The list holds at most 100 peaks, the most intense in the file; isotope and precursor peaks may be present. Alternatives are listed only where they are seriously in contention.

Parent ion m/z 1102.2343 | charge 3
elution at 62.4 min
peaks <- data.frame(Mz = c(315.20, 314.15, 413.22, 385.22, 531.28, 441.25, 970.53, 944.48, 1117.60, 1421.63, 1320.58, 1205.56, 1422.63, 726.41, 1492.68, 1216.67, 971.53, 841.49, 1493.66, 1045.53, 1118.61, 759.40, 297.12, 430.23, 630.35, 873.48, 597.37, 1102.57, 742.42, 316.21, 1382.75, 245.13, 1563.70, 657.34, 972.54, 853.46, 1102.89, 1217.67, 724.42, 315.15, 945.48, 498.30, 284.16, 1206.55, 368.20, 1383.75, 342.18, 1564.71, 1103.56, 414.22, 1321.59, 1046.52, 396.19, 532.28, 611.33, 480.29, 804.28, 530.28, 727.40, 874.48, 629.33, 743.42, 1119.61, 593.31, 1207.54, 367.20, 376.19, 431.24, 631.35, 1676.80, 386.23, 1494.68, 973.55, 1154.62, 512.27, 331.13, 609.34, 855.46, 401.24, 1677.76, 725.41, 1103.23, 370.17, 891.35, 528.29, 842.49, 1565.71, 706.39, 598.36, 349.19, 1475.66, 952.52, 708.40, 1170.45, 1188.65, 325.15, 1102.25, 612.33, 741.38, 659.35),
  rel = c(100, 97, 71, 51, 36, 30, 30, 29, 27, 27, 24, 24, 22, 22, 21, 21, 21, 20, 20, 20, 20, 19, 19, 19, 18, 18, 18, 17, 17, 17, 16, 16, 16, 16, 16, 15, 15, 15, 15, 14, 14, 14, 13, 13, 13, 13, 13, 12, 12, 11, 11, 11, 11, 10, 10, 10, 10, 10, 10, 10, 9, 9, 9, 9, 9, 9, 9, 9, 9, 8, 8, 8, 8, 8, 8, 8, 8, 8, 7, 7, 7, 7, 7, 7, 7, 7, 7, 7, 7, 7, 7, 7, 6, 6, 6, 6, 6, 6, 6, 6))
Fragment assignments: 315.20 (y3+ +PAK), 430.23 (y4+ +D), 531.28 (y5+ +T), 630.35 (y6+ +V), 759.40 (y7+ +E), 944.48 (y9+ +GQ), 1045.53 (y10+ +T), 1205.56 (y11+ +C[+57.0215]), 1320.58 (y12+ +D), 1421.63 (y13+ +T), 1492.68 (y14+ +A), 1563.70 (y15+ +A), 1676.80 (y16+ +I), 314.15 (b3+ +AQN), 413.22 (b4+ +V), 657.34 (b6+ +PF), 853.46 (b8+ +PV), 1154.62 (b11+ +STL), 1382.75 (b13+ +VE), 741.38 (y7-H2O+), 1475.66 (y14-NH3+), 297.12 (b3-NH3+), 396.19 (b4-NH3+), 385.22 (a4+), 245.13 (int PF), 284.16 (int PVS), 342.18 (int QNV), 376.19 (int VEF), 401.24 (int VSTL), 431.24 (int FPVS), 441.25 (int VPFP), 498.30 (int PVSTL), 528.29 (int PFPVS), 597.37 (int PVSTLV), 629.33 (int PFPVST), 315.15 (b3+ iso1), 316.21 (y3+ iso1), 386.23 (a4+ iso1), 414.22 (b4+ iso1), 532.28 (y5+ iso1), 945.48 (y9+ iso1), 1046.52 (y10+ iso1), 1321.59 (y12+ iso1), 1383.75 (b13+ iso1), 1422.63 (y13+ iso1), 1564.71 (y15+ iso1), 1565.71 (y15+ iso2)
Potential peptides:
1) AQNVPFPVSTLVEFVIAATDC[+57.0215]TGQEVTDPAK (prob. 99%)
Modified residues: carbamidomethylation on C21; Molecular formula: C146H230N36O49S; Intensity explained: 62%

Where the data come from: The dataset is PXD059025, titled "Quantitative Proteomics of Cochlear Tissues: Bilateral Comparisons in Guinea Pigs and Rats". Organisms in this study: Rattus norvegicus and Cavia porcellus. The sample: run type: fraction series; material: cochlea (whole tissue); health: healthy; extract: SDS-PAGE in-gel trypsin digest; fraction: gel slice 4. The proteins were cleaved with trypsin. Data were collected with HCD fragmentation on Q Exactive.